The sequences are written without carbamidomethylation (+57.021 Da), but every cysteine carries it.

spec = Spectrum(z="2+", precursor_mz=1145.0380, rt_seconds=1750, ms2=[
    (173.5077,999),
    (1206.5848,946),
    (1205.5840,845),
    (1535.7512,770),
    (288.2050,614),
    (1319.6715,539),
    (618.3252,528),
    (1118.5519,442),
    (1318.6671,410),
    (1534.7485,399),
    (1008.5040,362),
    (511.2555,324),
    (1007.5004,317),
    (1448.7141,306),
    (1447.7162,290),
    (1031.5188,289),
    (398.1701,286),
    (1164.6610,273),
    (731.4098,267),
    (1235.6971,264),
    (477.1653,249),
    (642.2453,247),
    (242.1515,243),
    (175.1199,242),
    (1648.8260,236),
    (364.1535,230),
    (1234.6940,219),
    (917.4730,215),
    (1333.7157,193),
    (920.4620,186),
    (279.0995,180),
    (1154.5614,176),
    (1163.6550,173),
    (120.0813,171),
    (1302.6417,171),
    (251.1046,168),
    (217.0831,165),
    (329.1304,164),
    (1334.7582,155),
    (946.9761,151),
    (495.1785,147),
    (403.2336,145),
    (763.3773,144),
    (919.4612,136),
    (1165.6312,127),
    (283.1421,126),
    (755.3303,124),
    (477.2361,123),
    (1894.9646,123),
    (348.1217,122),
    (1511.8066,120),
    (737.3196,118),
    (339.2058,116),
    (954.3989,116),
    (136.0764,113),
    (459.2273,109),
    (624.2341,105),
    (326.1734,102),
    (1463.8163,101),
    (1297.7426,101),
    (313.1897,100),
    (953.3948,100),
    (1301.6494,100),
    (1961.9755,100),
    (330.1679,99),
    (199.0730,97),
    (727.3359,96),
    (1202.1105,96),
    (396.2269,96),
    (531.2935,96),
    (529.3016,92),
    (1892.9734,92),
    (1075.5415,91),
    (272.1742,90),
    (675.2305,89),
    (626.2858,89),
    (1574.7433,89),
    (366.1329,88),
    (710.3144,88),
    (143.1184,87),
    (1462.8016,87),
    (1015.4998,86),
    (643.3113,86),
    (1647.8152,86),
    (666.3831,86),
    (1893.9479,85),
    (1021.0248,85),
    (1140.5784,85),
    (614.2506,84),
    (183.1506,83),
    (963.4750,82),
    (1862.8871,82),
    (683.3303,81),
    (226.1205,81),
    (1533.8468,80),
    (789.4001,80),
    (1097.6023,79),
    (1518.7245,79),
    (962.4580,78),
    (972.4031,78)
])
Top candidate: DYSEFLSELSSNGEISQDLR (confidence 0.99)
Modifications: none; Elemental formula: C97H149N25O39; Share of listed intensity explained: 49%; Backbone bonds with an ion: 17 of 19; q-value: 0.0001; Measured neutral mass: 2288.061 Da; Residues whose order the peaks leave open: D1-Y2, G13-E14
Fragment annotation: 175.1199 [y1], 288.2050 [y2], 403.2336 [y3], 531.2935 [y4], 618.3252 [y5], 731.4098 [y6], 917.4730 [y8], 1031.5188 [y9], 1118.5519 [y10], 1205.5840 [y11], 1318.6671 [y12], 1447.7162 [y13], 1534.7485 [y14], 1647.8152 [y15], 279.0995 [b2], 366.1329 [b3], 495.1785 [b4], 642.2453 [b5], 755.3303 [b6], 1301.6494 [y12-NH3], 348.1217 [b3-H2O], 477.1653 [b4-H2O], 624.2341 [b5-H2O], 737.3196 [b6-H2O], 953.3948 [b8-H2O], 251.1046 [a2], 614.2506 [a5], 727.3359 [a6], 330.1679 [internal-LSE], 364.1535 [internal-SEF], 477.2361 [internal-SEFL], 120.0813 [immonium F], 136.0764 [immonium Y], 954.3989 [b8-H2O+i], 1206.5848 [y11+i], 1319.6715 [y12+i], 1448.7141 [y13+i]

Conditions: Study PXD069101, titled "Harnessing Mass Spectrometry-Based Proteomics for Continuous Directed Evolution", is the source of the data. Species: Saccharomyces cerevisiae. Conditions of this sample: method: nano C18 LC, Orbitrap Fusion DDA, label-free. Protein digestion was performed with trypsin. The data were collected using HCD fragmentation.